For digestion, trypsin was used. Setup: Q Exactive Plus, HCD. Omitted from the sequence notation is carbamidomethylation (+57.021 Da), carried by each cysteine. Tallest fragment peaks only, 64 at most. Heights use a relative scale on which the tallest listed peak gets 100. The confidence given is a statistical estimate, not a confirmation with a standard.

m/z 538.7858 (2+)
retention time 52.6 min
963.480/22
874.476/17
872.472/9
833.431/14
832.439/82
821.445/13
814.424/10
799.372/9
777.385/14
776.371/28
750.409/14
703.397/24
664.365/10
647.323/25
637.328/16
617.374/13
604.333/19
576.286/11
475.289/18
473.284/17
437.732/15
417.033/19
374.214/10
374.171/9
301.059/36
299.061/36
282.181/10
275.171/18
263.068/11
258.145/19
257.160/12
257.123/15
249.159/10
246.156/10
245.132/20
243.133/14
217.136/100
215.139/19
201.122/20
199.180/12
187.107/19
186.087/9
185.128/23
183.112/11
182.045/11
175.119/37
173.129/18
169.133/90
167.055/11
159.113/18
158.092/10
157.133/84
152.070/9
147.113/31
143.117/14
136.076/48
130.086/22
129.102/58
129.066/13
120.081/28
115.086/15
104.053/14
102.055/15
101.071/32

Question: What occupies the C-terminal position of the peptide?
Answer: The residue is lysine (K).

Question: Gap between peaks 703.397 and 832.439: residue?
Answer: Difference 129.042, in line with glutamate (E) (residue mass 129.043).

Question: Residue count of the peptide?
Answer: 9 residues.

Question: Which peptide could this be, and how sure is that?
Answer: LMEVESLQK
Estimated probability: 99%

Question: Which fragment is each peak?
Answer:
| m/z | ion |
|---|---|
| 217.136 | a2 |
| 832.439 | y7 |
| 129.102 | y1-H2O |
| 101.071 | Q immonium |
| 147.113 | y1 |
| 703.397 | y6 |
| 963.480 | y8 |
| 130.086 | y1-NH3 |
| 245.132 | b2 |
| 258.145 | y2-NH3 |
| 604.333 | y5 |
| 275.171 | y2 |
| 475.289 | y4 |
| 102.055 | E immonium |
| 104.053 | M immonium |
| 257.160 | y2-H2O |
| 814.424 | y7-H2O |
| 374.171 | b3 |